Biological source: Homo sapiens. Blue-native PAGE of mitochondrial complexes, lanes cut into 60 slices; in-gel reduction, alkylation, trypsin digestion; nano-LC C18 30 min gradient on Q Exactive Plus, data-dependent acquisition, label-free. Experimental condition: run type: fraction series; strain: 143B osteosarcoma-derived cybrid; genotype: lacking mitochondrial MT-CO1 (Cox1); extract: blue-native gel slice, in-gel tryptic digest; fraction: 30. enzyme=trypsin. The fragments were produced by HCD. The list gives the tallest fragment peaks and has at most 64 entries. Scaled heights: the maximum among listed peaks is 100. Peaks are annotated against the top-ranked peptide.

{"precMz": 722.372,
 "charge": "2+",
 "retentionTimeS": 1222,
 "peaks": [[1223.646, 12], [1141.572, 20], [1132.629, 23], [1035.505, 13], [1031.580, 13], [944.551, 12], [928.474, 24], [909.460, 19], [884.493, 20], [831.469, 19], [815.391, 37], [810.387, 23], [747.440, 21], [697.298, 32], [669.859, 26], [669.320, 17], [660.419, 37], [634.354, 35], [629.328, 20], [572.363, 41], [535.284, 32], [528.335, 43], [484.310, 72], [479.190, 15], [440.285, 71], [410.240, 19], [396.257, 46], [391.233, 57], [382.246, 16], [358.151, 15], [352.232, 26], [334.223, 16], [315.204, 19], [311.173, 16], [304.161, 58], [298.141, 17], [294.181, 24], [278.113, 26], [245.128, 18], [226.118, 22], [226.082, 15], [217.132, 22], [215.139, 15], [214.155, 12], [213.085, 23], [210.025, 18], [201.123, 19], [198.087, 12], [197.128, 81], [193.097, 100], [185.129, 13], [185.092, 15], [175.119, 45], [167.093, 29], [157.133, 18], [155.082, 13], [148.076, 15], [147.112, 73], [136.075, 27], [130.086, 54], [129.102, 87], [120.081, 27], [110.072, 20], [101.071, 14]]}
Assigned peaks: y1 = 147.112, y2 = 294.181, y3 = 391.233, y5 = 535.284, y6 = 634.354, y7 = 747.440, y8 = 884.493, y12 = 1223.646, b2 = 278.113, b6 = 697.298, b7 = 810.387, b8 = 909.460, y1-18 = 129.102, y1-17 = 130.086, b10-18 = 1035.505, a1 = 193.097, imm Q = 101.071, imm H = 110.072, imm F = 120.081, imm Y = 136.075
Suggested sequence: [Carbamidomethyl]-YGGPQHIVGSPFK (likely)